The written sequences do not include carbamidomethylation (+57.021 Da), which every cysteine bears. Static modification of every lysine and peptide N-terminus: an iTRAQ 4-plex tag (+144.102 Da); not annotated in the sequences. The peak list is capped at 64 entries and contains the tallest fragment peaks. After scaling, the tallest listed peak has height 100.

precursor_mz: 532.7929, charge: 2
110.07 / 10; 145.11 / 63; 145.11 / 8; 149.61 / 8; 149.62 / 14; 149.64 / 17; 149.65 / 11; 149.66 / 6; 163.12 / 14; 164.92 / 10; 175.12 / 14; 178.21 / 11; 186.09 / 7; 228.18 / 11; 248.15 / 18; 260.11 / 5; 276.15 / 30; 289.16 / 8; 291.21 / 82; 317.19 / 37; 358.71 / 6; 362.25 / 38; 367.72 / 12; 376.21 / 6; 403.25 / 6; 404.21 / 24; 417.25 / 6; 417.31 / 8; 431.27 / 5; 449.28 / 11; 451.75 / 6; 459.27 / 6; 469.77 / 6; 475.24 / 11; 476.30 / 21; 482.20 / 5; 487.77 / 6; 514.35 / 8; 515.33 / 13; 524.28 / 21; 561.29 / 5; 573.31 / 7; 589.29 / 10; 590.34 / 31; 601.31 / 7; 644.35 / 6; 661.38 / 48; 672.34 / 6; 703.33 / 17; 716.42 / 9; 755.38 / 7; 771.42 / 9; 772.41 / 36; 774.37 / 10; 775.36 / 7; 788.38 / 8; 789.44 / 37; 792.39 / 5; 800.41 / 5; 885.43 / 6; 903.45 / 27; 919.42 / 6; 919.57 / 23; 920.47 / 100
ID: MQANNAK
Reliability: firm
Molecular formula: C38[13C]6H77N13[15N]2O13S
Precursor mass error: +2.3 ppm
Explained intensity: 51%
Cleavages seen: 6 of 6
Source protein: Large ribosomal subunit protein eL29 (Rpl29, P47915)
Residues: 57-63
Taxon: Mus musculus
Precursor neutral mass: 1063.571 Da
Order not fixed by the main ion series: none
Marked peaks:
  145.11 whole tag
  186.09 internal-AN
  248.15 a1
  276.15 b1
  291.21 y1
  362.25 y2
  376.21 a2
  404.21 b2
  459.27 y3-NH3
  475.24 b3
  476.30 y3
  524.28 precursor-NH3^2+
  561.29 a4
  573.31 y4-NH3
  589.29 b4
  590.34 y4
  644.35 y5-NH3
  661.38 y5
  703.33 b5
  772.41 y6-NH3
  774.37 b6
  789.44 y6

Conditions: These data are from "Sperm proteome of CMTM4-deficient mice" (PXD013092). The sample was prepared from Mus musculus. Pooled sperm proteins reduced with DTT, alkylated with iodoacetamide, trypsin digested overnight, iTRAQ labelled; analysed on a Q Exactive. For digestion, trypsin was used. Instrument of acquisition: Q Exactive.